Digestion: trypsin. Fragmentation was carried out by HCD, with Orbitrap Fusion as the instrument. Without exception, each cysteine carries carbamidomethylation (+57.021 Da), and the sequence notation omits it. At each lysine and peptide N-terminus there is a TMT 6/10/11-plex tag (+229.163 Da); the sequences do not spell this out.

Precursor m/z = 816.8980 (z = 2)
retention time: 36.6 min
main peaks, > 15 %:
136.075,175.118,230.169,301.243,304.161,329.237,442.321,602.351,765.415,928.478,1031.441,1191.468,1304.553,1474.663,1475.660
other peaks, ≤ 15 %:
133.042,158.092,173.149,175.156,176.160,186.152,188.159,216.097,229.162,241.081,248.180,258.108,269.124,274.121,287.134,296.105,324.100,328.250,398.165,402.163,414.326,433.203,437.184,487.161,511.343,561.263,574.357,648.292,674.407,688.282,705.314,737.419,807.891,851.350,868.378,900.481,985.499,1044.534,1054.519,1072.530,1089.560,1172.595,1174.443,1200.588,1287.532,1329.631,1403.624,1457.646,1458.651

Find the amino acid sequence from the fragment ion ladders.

The precursor's neutral mass is 1631.781 Da, given m/z 816.8980 and charge 2+.

y series, read from the C-terminus, beginning at water plus a proton (19.018):
y1 175.118: +156.100 = R
y2 304.161: +129.043 = E
y3 433.203: +129.042 = E
y4 561.263: +128.060 = Q
y5 648.292: +87.029 = S
y6 705.314: +57.022 = G
y7 868.378: +163.064 = Y
y8 1031.441: +163.063 = Y
y9 1191.468: +160.027 = C(+57.02)
y10 1304.553: +113.085 = L/I
Subtract the last y ion from the whole peptide (MH+): 328.24 = V with the terminal +229.16

b series, read from the N-terminus, starting from a proton (1.007):
b1 329.237: +328.230 = V with the terminal +229.16
b2 442.321: +113.084 = L/I
b3 602.351: +160.030 = C(+57.02)
b4 765.415: +163.064 = Y
b5 928.478: +163.063 = Y
b6 985.499: +57.021 = G
b7 1072.530: +87.031 = S
b8 1200.588: +128.058 = Q
b9 1329.631: +129.043 = E
Step from the final b ion to the whole peptide (MH+ - H2O): 285.15 = possibly E + R, or V + W (order not shown)

The matched peptide reads VLCYYGSQEER and has a calculated mass of 1631.782 Da. The mass differences alone cannot distinguish L from I.

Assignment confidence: 0.99
Annotated peaks: C(cam) immonium (133.042) | Y immonium (136.075) | y1-NH3 (158.092) | y1 (175.118) | internal-SQ (216.097) | tag ion (230.169) | internal-QE (258.108) | internal-LC (274.121) | y2-NH3 (287.134) | internal-CY-CO (296.105) | a1 (301.243) | y2 (304.161) | internal-CY (324.100) | b1 (329.237) | internal-GSQE (402.163) | a2 (414.326) | y3 (433.203) | internal-LCY (437.184) | b2 (442.321) | internal-CYY (487.161) | y4 (561.263) | a3 (574.357) | b3 (602.351) | y5 (648.292) | y6-NH3 (688.282) | y6 (705.314) | a4 (737.419) | b4 (765.415) | precursor-H2O++ (807.891) | y7-NH3 (851.350) | y7 (868.378) | a5 (900.481) | b5 (928.478) | b6 (985.499) | y8 (1031.441) | a7 (1044.534) | b7-H2O (1054.519) | b7 (1072.530) | a8 (1172.595) | y9-NH3 (1174.443) | y9 (1191.468) | b8 (1200.588) | y10-NH3 (1287.532) | y10 (1304.553) | b9 (1329.631)